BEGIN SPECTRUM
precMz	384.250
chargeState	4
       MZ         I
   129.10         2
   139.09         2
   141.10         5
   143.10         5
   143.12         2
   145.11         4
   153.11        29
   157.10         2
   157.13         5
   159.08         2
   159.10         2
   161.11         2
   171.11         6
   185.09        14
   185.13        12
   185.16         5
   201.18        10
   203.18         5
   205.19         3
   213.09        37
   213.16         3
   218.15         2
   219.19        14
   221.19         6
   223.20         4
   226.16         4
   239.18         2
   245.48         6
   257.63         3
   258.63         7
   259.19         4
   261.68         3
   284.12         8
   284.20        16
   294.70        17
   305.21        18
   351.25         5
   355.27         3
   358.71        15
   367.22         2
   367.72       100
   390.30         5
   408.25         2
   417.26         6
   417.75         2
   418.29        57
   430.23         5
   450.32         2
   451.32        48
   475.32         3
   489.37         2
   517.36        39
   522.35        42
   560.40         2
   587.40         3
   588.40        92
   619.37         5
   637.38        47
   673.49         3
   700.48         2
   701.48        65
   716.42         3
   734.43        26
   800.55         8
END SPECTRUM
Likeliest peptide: [+304.2054]-IVALVPDAK[+304.2054] (99%)
PTMs: an iTRAQ 8-plex tag on the N-terminus and an iTRAQ 8-plex tag on K9
Formula: C57[13C]14H124N16[15N]2O18
Theoretical neutral mass: 1532.9751 Da
Intensity explained: 81%
Backbone bonds with an ion: 8 of 8
Residues the ladder does not order: none
Peak identities: internal-VA-28 143.12, internal-AL-28 157.13, internal-VA 171.11, internal-PD-28 185.09, internal-AL 185.13, internal-LV-28 185.16, internal-PD 213.09, internal-LV 213.16, y1(2+) 226.16, y2(2+) 261.68, internal-PDA 284.12, internal-VAL 284.20, whole tag 305.21, y4-18(2+) 358.71, y4(2+) 367.72, a1 390.30, y5-18(2+) 408.25, y5(2+) 417.26, b1 418.29, y1 451.32, b2 517.36, y2 522.35, a3 560.40, b3 588.40, y3-18 619.37, y3 637.38, a4 673.49, b4 701.48, y4-18 716.42, y4 734.43, b5 800.55

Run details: The sample was obtained from Phaeodactylum tricornutum. Recorded for this sample: material: cells. Proteins were digested with trypsin. These spectra were measured on LTQ Orbitrap Velos.